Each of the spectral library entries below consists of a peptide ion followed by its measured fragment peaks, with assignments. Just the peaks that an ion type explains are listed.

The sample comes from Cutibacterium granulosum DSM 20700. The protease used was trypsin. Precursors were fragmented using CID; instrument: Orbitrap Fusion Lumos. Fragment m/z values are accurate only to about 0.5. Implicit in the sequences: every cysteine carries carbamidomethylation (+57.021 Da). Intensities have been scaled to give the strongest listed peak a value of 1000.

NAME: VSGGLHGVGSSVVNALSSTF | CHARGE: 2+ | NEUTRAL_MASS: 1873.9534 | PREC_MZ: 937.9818
|m/z|intensité|attribution|
|:---|:---|:---|
|441.19|270|y4|
|536.37|162|y5-H2O|
|554.33|206|y5|
|625.31|229|y6|
|689.62|243|b8-H2O|
|707.45|504|b8|
|708.53|212|b8 13C|
|739.38|600|y7|
|740.25|176|y7 13C|
|746.36|248|b9-H2O|
|764.39|205|b9|
|838.23|671|y8|
|839.17|178|y8 13C|
|851.48|209|b10|
|855.47|429|b19++|
|1019.64|179|b12-H2O|
|1037.63|244|b12|
|1136.73|583|b13|
|1168.77|190|y12|
|1250.82|502|b14|
|1321.91|401|b15|
|1434.89|1000|b16|
|1435.83|901|b16 13C|
|1504.77|251|b17-NH3|
END
Estimated probability: 99%

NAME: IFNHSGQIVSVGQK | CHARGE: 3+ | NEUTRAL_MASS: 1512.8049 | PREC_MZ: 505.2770
|m/z|intensité|attribution|
|:---|:---|:---|
|216.22|152|y4++|
|261.09|58|b2|
|332.24|150|y3|
|365.95|57|y7++|
|431.26|180|y4|
|432.21|57|y4 13C|
|449.38|462|b8++|
|518.28|1000|y5|
|519.27|252|y5 13C|
|542.52|138|b10++|
|617.36|749|y6|
|618.41|266|y6 13C|
|627.37|98|y12++|
|730.43|130|y7|
|897.43|180|b8|
END
Estimated probability: 99%

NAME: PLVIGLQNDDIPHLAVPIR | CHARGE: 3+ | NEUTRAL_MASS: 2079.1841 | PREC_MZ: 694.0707
|m/z|intensité|attribution|
|:---|:---|:---|
|211.20|419|b2|
|310.22|1000|b3|
|385.27|427|y3|
|423.27|465|b4|
|480.34|194|b5|
|484.22|178|y4|
|508.51|981|y9++|
|555.30|359|y5|
|556.33|163|y5 13C|
|593.42|276|b6|
|668.46|279|y6|
|799.28|304|b15++|
|829.39|350|y15++|
|885.93|197|y16++|
|1065.64|219|b10|
END
Estimated probability: 99%

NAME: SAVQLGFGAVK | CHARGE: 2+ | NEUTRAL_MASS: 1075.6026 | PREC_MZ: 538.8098
|m/z|intensité|attribution|
|:---|:---|:---|
|159.04|34|b2|
|258.10|208|b3|
|317.21|91|y3|
|374.22|125|y4|
|386.22|204|b4|
|387.23|37|b4 13C|
|410.27|170|y8++|
|459.94|517|y9++|
|471.28|75|a5|
|481.32|114|b5-H2O|
|482.29|156|b5-NH3|
|499.26|610|b5|
|500.28|124|b5 13C|
|521.30|364|y5|
|522.24|49|y5 13C|
|530.01|93|precursor-H2O++|
|556.34|124|b6|
|557.32|48|b6 13C|
|578.34|1000|y6|
|579.39|390|y6 13C|
|691.48|486|y7|
|692.49|140|y7 13C|
|703.41|116|b7|
|704.34|36|b7 13C|
|760.44|56|b8|
|819.54|578|y8|
|820.50|259|y8 13C|
|831.46|99|b9|
|918.59|107|y9|
|930.59|188|b10|
|931.63|84|b10 13C|
END
Estimated probability: 99%